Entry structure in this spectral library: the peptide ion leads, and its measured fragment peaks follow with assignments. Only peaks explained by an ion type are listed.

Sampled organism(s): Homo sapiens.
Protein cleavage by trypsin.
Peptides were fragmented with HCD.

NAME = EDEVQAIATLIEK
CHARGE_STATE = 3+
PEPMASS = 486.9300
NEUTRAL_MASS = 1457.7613
|mz|RA|annotation|
|---:|---:|---:|
|129.102|8|y1-H2O|
|130.087|5|y1-NH3|
|147.113|11|y1|
|155.082|3|internal AT-H2O|
|157.134|8|internal AI-CO|
|173.092|5|internal AT|
|185.128|6|internal AI|
|187.144|8|internal TL-CO|
|200.103|7|internal QA|
|211.108|3|internal EV-H2O|
|215.138|8|internal TL|
|227.066|14|b2-H2O|
|228.135|8|internal VQ|
|229.119|6|internal EV|
|243.134|7|internal IE|
|245.077|15|b2|
|258.145|23|y2-H2O|
|268.165|31|internal IAT-H2O|
|276.156|24|y2|
|286.175|12|internal IAT|
|328.223|3|internal TLI|
|344.145|7|internal DEV|
|356.109|28|b3-H2O|
|374.120|26|b3|
|389.239|27|y3|
|399.261|10|internal IATL|
|455.178|23|b4-H2O|
|472.207|5|internal DEVQ|
|473.187|11|b4|
|502.324|18|y4|
|583.235|9|b5-H2O|
|601.246|14|b5|
|603.372|42|y5|
|654.275|20|b6-H2O|
|656.397|19|y6-H2O|
|672.284|19|b6|
|674.409|100|y6|
|787.492|19|y7|
|840.516|3|y8-H2O|
|858.528|13|y8|
//
Probability correct: 0.99

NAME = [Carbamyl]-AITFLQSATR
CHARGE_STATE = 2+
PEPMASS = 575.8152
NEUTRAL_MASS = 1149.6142
|mz|RA|annotation|
|---:|---:|---:|
|175.119|13|y1|
|187.144|3|internal IT-CO|
|197.128|4|internal IT-H2O|
|200.139|10|a2|
|215.139|3|internal IT|
|221.128|14|internal TF-CO|
|228.134|38|b2|
|233.164|3|internal FL-CO|
|242.150|3|internal LQ|
|249.123|11|internal TF|
|261.160|2|internal FL|
|276.167|4|y2|
|311.170|51|b3-H2O|
|329.181|20|b3|
|347.201|3|y3|
|434.234|31|y4|
|458.240|22|b4-H2O|
|476.251|4|b4|
|545.270|4|y5-NH3|
|562.293|59|y5|
|675.377|90|y6|
|805.419|3|y7-NH3|
|822.445|77|y7|
|905.477|3|y8-H2O|
|923.494|100|y8|
|1036.572|11|y9|
//
Probability correct: 0.99

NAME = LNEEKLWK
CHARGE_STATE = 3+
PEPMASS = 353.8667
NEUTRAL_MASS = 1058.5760
|mz|RA|annotation|
|---:|---:|---:|
|129.103|86|y1-H2O|
|130.087|49|y1-NH3|
|147.113|76|y1|
|159.092|17|immonium W|
|200.140|6|a2|
|211.108|23|b2-NH3|
|216.098|33|internal NE-CO|
|226.083|25|internal NE-H2O|
|228.135|34|b2|
|240.135|14|internal EK-H2O|
|244.093|37|internal NE|
|258.145|7|internal EK|
|272.176|7|internal LW-CO|
|300.171|16|internal LW|
|315.183|12|y2-H2O|
|316.163|10|y2-NH3|
|333.193|95|y2|
|343.206|10|y5-H2O++|
|357.178|7|b3|
|373.136|18|internal NEE|
|407.727|58|y6-H2O++|
|416.733|8|y6++|
|446.277|66|y3|
|465.242|69|y7-NH3++|
|473.754|100|y7++|
|501.232|6|internal NEEK|
|574.373|25|y4|
|596.304|9|b5-H2O|
|597.291|16|b5-NH3|
|614.316|11|b5|
|685.405|18|y5-H2O|
|703.415|68|y5|
|814.445|6|y6-H2O|
|832.458|15|y6|
//
Probability correct: 0.99